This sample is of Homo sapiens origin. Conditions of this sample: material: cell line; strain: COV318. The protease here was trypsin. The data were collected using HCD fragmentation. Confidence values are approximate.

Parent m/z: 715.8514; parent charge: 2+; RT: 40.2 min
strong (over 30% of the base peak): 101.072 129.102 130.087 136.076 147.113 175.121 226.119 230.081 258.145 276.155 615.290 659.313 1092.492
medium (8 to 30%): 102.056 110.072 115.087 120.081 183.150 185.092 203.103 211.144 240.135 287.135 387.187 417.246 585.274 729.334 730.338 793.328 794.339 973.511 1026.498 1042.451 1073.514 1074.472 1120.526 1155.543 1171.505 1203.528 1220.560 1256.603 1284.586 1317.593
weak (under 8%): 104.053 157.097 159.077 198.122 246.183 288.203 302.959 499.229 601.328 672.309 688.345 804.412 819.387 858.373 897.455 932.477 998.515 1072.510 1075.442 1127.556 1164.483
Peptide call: LPQC(cam)LREEEEK
ID confidence: 99%
Modifications: carbamidomethylation on C4; Molecular formula: C59H99N17O22S; Error: +0.8 ppm; Backbone bonds with an ion: 9 of 10; Protein: Phosphatase and actin regulator 4 (PHACTR4, Q8IZ21); Protein positions: 502-512; Protein's organism: Homo sapiens; Precursor neutral mass: 1429.688 Da; Stretches of unproven order: R6-E7
Identified fragments: 147.113 y1 | 129.102 y1-H2O | 130.087 y1-NH3 | 258.145 y2-H2O | 101.072 imm(Q) | 276.155 y2 | 1092.492 y8 | 659.313 y10^2 | 226.119 int(PQ) | 1220.560 y9 | 183.150 a2 | 1155.543 b9 | 211.144 b2 | 1284.586 b10 | 1074.472 y8-H2O | 1026.498 b8 | 102.056 imm(E) | 387.187 y3-H2O | 1317.593 y10 | 1203.528 y9-NH3 | 932.477 y7 | 897.455 b7 | 1127.556 a9 | 819.387 y6 | 499.229 b4 | 198.122 int(PQ-CO)